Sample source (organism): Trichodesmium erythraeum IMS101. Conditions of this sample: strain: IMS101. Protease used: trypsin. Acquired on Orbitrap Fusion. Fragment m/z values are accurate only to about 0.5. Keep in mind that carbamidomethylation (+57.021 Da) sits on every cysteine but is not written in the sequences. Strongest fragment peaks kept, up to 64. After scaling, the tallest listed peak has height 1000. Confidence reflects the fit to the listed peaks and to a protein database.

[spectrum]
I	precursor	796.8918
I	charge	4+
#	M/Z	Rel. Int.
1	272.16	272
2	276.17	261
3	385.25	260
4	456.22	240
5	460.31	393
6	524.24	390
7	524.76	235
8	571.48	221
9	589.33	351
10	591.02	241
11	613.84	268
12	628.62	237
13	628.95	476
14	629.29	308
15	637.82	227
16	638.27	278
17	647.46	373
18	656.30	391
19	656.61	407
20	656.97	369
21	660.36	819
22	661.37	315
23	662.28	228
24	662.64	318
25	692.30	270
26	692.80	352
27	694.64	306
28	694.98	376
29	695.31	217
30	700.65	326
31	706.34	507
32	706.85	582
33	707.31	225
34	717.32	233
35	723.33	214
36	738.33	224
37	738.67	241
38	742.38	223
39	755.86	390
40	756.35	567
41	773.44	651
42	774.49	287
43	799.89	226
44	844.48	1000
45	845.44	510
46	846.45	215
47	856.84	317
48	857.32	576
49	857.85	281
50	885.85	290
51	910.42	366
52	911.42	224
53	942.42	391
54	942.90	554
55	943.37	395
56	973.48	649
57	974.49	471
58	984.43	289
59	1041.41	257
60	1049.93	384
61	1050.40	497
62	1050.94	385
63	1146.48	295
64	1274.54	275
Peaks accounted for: 276.17 y2; 460.31 y4; 589.33 y5; 660.36 y6; 773.44 y7; 844.48 y8; 973.48 y9; 910.42 b7; 524.24 b8++; 1146.48 b9; 1274.54 b10; 755.86 b12++; 799.89 b13++; 857.32 b14++; 885.85 b15++; 942.90 b16++; 662.64 b17+++; 1050.40 b18++; 700.65 b18+++; 738.33 b19+++; 637.82 b10++ or y18+++; 706.34 b11++ or b6-H2O; 984.43 b17-NH3++ or b17-H2O++; 661.37 y6 M+1; 774.49 y7 M+1; 845.44 y8 M+1; 911.42 b7 M+1; 974.49 y9 M+1
Possible peptides:
  RFEAYGWHVQHVSDGNTNLEAIAEAIEK, probability 99%
Chemical formula: C141H210N40O45; Theoretical neutral mass: 3183.5374 Da; Matched intensity: 51%; Protein's organism: Trichodesmium erythraeum; Order not shown by the fragments: R1-W7, H11-V12, A25-I26, E27-K28